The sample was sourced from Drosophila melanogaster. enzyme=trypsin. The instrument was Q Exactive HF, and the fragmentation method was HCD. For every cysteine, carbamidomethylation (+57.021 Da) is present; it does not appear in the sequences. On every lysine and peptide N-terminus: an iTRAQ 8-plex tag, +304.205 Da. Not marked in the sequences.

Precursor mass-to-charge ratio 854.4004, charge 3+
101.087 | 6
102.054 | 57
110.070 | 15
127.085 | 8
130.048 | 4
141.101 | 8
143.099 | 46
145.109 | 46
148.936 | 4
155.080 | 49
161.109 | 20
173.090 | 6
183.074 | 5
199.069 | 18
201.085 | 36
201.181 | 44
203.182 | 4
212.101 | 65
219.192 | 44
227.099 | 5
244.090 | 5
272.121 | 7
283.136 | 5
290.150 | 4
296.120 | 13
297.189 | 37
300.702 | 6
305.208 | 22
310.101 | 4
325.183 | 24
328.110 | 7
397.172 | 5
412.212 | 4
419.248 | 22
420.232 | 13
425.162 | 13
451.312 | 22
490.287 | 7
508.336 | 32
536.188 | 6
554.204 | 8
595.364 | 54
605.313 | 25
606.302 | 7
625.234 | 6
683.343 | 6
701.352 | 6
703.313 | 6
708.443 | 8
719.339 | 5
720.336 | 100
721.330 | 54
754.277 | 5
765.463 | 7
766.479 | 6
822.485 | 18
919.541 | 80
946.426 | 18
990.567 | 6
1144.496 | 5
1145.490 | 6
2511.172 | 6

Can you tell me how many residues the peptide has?
Peptide length = 19 residues.

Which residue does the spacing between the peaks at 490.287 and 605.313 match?
The match is aspartate (D): gap 115.026, residue mass 115.027.

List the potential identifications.
* NADDPES[Phospho]EEAEAPGGLSGK (near certain, 99%)

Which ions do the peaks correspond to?
- immonium E, 102.054
- internal PGG, 212.101
- internal AEA, 272.121
- internal APGG, 283.136
- tag ion, 305.208
- internal PGGL, 325.183
- internal DDP, 328.110
- internal PGGLS, 412.212
- b1, 419.248
- y1, 451.312
- b2, 490.287
- y2, 508.336
- y3, 595.364
- b3, 605.313
- b4-NH3, 703.313
- y4, 708.443
- b4, 720.336
- y5, 765.463
- y6, 822.485
- y7, 919.541
- b6, 946.426
- y8, 990.567
- b8-H3PO4, 1144.496
- b8-H3PO4 isotope, 1145.490

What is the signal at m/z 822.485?
The peak at m/z 822.485 belongs to y6, i.e. the last 6 residues (GGLSGK), charge 1+.